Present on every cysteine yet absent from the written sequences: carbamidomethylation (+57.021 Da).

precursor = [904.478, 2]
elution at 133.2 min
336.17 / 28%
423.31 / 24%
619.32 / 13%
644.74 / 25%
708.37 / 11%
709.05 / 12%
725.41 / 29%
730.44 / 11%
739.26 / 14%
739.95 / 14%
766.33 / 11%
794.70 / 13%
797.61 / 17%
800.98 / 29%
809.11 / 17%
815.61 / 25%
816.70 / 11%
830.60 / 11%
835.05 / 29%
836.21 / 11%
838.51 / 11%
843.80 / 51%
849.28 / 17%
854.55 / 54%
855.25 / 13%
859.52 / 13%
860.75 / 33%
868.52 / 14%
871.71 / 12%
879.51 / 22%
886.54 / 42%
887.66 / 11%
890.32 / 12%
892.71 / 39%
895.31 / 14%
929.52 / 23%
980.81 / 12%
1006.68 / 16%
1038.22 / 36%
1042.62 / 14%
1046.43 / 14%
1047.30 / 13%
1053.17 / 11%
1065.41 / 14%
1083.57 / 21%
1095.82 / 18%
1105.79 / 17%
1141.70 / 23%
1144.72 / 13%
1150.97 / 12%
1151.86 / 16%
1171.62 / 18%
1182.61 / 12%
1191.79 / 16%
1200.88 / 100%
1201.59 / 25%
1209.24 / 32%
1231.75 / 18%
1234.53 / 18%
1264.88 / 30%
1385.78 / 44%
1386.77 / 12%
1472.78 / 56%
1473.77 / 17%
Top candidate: TIKDPAVGFLETISPGY
Confidence: very high
Next best: nothing close
Calculated monoisotopic mass: 1806.9404 Da; Intensity explained: 27%; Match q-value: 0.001; From protein: Lysosomal acid glucosylceramidase (GBA1, P04062); Protein's organism: Homo sapiens; Precursor neutral mass: 1806.941 Da; Order not fixed by the main ion series: T1-I2, K3-A6, G8-F9, T12-I13, P15-Y17
Ions assigned: y3 (336.17), y4 (423.31), y6-H2O (619.32), b7-NH3 (708.37), b7 (725.41), y7 (766.33), y15++ (797.61), y8 (879.51), b9 (929.52), b10 (1042.62), y10 (1083.57), b11 (1171.62), y11 (1182.61), b13 (1385.78), b13 isotope (1386.77), b14 (1472.78), b14 isotope (1473.77)

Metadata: The specimen is from Homo sapiens. Protease: chymotrypsin. How were the ions fragmented? By CID. Expect fragment mass errors of up to 0.5 m/z.